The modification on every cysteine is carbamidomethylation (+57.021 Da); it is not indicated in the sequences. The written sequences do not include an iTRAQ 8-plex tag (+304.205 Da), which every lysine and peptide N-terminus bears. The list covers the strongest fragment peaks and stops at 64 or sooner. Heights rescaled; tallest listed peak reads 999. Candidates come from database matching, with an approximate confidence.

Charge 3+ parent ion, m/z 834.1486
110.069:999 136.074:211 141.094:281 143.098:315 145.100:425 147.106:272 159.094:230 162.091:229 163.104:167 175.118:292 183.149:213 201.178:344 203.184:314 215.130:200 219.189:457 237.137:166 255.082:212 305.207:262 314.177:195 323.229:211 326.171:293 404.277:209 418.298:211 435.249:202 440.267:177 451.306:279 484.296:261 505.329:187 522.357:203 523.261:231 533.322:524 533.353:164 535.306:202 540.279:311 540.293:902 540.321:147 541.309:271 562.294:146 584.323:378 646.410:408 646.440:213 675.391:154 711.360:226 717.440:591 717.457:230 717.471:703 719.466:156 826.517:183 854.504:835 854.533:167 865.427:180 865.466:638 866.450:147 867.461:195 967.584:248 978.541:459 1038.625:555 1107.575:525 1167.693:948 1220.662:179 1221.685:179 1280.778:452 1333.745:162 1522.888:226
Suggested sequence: VEIAHIAELIELPIDHVER
Confidence: very strong, 99%
Chemical formula: C106[13C]7H186N29[15N]O33
Precursor error: +9.4 ppm
Intensity explained: 44%
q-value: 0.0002
Peak assignments: imm(H) at 110.069; y1 at 175.118; int(PID) at 326.171; b1 at 404.277; b6++ at 484.296; a2 at 505.329; y4-NH3 at 523.261; b2 at 533.322; y4 at 540.293; int(PIDHV) at 562.294; b3 at 646.410; b4 at 717.440; b5 at 854.504; y7 at 865.466; b6 at 967.584; y8 at 978.541; b7 at 1038.625; y9 at 1107.575; y10 at 1220.662; y11 at 1333.745; b11 at 1522.888

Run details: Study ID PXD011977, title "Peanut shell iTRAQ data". Organism(s): Arachis hypogaea. Conditions of this sample: run type: fraction series; material: shell; extract: high-pH reversed-phase peptide fraction; itraq channels: mixed treatment conditions. Cleavage enzyme: trypsin. Spectra were acquired on TripleTOF 5600.